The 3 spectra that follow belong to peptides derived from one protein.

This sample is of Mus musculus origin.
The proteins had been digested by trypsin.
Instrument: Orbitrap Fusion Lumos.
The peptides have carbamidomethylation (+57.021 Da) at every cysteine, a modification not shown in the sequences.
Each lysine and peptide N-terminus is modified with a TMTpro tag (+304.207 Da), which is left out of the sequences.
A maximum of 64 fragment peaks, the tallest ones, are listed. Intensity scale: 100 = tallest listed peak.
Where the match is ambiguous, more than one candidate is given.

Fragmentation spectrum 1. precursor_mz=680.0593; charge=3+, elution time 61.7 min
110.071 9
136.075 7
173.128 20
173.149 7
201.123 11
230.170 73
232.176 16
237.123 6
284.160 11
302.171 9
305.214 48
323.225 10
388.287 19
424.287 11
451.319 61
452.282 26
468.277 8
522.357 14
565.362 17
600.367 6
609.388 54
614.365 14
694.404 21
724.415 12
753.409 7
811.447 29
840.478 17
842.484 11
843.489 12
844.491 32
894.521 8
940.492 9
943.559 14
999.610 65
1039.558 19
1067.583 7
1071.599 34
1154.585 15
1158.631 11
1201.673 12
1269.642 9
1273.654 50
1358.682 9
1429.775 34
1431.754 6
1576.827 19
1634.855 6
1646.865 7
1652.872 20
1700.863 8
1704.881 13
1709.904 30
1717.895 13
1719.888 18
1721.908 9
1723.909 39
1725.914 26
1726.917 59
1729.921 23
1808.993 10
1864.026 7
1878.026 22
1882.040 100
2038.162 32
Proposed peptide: FKDVESDSAK - 99%
Fragment assignments: 451.319 y1 | 522.357 y2 | 609.388 y3 | 724.415 y4 | 811.447 y5 | 940.492 y6 | 1039.558 y7 | 1154.585 y8 | 452.282 b1 | 999.610 b3 | 614.365 b5^2+ | 1429.775 b7 | 424.287 a1 | 2038.162 p | 305.214 tag ion

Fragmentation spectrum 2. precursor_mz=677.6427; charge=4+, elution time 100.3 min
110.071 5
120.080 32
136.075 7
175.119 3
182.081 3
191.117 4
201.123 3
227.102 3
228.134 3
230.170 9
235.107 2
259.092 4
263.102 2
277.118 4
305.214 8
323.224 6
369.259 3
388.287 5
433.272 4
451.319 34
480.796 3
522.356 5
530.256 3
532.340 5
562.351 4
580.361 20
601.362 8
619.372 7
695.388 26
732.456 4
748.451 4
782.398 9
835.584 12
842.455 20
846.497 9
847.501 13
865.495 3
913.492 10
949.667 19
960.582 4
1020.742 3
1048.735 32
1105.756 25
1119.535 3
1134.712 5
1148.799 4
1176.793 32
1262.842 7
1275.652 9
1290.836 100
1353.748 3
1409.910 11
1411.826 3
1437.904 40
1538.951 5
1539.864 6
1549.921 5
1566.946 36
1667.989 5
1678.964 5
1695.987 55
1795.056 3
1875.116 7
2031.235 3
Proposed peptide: KVLVGANFEEVAFDEK - 99%
Fragment assignments: 451.319 y1 | 580.361 y2 | 695.388 y3 | 842.455 y4 | 913.492 y5 | 369.259 b1^2+ | 949.667 b3 | 1048.735 b4 | 1105.756 b5 | 1176.793 b6 | 1290.836 b7 | 1437.904 b8 | 1566.946 b9 | 1695.987 b10 | 1795.056 b11 | 562.351 y2-H2O | 1549.921 b9-NH3 | 1678.964 b10-NH3 | 1020.742 a4 | 1148.799 a6 | 1262.842 a7 | 1409.910 a8 | 1538.951 a9 | 1667.989 a10 | 228.134 VGA internal | 235.107 FD-CO internal | 259.092 EE internal | 263.102 FD internal | 277.118 FE internal | 120.080 imm. F | 305.214 tag ion

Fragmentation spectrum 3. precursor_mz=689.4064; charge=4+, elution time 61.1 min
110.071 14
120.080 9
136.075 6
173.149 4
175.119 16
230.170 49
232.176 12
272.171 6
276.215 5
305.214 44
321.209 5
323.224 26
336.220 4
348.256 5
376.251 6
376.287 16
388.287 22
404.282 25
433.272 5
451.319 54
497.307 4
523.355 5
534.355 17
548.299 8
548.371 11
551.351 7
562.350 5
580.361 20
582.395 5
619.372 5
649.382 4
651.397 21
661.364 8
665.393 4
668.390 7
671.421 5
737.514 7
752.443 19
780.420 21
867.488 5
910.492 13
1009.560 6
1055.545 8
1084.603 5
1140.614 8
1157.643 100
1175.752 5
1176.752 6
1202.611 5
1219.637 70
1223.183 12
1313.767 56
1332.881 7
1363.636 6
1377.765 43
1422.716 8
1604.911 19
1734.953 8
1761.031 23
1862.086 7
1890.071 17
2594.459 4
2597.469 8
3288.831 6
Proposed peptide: KYKPESDELTAEK - 99%
Fragment assignments: 451.319 y1 | 580.361 y2 | 651.397 y3 | 752.443 y4 | 433.272 y5^2+ | 1422.716 y10 | 737.514 b1 | 1332.881 b3 | 1761.031 b7 | 1890.071 b8 | 668.390 b9^3+ | 562.350 y2-H2O | 1862.086 a8 | 136.075 imm. Y | 305.214 tag ion

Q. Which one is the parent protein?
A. Protein disulfide-isomerase (P4hb, P09103).

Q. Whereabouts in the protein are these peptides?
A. FKDVESDSAK (163-172), KYKPESDELTAEK (328-340), KVLVGANFEEVAFDEK (372-387).

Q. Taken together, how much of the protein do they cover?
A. 39 of 509 residues (8%).